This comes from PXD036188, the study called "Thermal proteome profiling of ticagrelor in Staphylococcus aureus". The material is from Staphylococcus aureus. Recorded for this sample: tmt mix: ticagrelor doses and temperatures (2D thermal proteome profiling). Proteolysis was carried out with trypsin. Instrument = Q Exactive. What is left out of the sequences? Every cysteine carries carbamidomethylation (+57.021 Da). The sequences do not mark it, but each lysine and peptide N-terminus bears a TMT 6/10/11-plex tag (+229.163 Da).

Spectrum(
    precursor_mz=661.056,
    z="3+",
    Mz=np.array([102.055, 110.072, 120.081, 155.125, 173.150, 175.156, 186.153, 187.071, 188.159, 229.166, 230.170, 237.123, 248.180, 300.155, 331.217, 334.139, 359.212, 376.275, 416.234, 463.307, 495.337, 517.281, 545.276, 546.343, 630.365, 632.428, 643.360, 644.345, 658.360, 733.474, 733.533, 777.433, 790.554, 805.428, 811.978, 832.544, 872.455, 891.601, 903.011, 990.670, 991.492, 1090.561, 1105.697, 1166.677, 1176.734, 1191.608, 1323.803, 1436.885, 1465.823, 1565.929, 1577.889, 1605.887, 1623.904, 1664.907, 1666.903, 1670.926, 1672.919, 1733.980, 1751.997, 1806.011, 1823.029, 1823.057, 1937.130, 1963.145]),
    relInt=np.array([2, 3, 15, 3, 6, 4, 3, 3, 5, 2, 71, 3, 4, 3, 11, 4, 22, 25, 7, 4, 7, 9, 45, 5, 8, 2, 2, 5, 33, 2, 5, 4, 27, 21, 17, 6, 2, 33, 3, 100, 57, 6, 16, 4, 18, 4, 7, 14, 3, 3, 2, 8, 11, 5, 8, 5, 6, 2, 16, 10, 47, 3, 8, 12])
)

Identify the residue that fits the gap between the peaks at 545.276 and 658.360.
The difference is 113.084, which corresponds to leucine or isoleucine (L/I), residue mass 113.084.

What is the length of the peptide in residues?
12 residues long.

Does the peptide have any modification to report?
No, none to report.

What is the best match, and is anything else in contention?
1. EGEIFADVTGKK	0.99

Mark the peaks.
376.275: y1 | 733.533: y2 | 790.554: y3 | 891.601: y4 | 990.670: y5 | 1105.697: y6 | 1176.734: y7 | 1323.803: y8 | 1436.885: y9 | 1565.929: y10 | 811.978: y11(2+) | 359.212: b1 | 416.234: b2 | 545.276: b3 | 658.360: b4 | 805.428: b5 | 991.492: b7 | 1090.561: b8 | 1191.608: b9 | 1605.887: b11 | 331.217: a1 | 517.281: a3 | 630.365: a4 | 777.433: a5 | 1577.889: a11 | 187.071: int. GE | 300.155: int. GEI | 334.139: int. FAD | 102.055: immonium E | 120.081: immonium F | 230.170: tag ion

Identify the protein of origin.
YlxR family protein (G0X02_06765, A0A6G4IU51), residues 31 to 42 (not unique: other genes encoding it, 5).